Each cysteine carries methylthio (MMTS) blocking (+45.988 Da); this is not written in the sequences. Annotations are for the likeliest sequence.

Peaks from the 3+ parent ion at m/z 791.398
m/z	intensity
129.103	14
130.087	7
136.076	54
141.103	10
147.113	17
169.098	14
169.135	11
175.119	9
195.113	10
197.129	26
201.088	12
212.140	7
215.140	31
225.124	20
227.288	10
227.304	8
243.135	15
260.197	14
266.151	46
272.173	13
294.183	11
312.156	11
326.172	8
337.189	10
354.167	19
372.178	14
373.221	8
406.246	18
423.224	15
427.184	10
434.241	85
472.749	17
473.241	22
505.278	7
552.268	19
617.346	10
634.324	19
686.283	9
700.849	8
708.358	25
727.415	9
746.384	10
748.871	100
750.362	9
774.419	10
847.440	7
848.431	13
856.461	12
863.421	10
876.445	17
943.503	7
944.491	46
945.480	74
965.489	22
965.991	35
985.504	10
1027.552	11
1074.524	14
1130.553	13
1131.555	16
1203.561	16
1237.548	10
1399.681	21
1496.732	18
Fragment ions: 147.113 -> y1, 260.197 -> y2, 634.324 -> y5, 945.480 -> y8, 473.241 -> y8^2+, 1074.524 -> y9, 1203.561 -> y10, 1399.681 -> y12, 1496.732 -> y13, 748.871 -> y13^2+, 965.489 -> y18^2+, 243.135 -> b2, 372.178 -> b3, 708.358 -> b7, 876.445 -> b9, 129.103 -> y1-H2O, 130.087 -> y1-NH3, 225.124 -> b2-H2O, 354.167 -> b3-H2O, 215.140 -> a2, 141.103 -> internal AP-CO, 169.098 -> internal AP, 169.135 -> internal PV-CO, 195.113 -> internal PP, 197.129 -> internal PV, 201.088 -> internal EA, 266.151 -> internal APP, 294.183 -> internal PPV, 312.156 -> internal PVD, 326.172 -> internal PVE, 337.189 -> internal APPA, 423.224 -> internal PPVE, 434.241 -> internal PPAPA, 552.268 -> internal PPVEE, 686.283 -> internal PVDMNE, 965.991 -> y18^2+ 13C
Proposed sequence: EIEAPPAPAPPVEEPVDMNEIK (prob. 0.99)
Molecular formula: C105H166N24O36S
Monoisotopic mass: 2371.1617 Da
Matched intensity: 69%

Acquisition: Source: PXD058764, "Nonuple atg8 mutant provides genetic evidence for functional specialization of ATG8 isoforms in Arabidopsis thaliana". Sample species: Arabidopsis thaliana. Conditions of this sample: strain: Col-0; material: seedlings, 7-day-old; extract: streptavidin pull-down of biotinylated proteins, on-bead trypsin digest. For digestion, trypsin was used. Instrument: Orbitrap Exploris 480, HCD.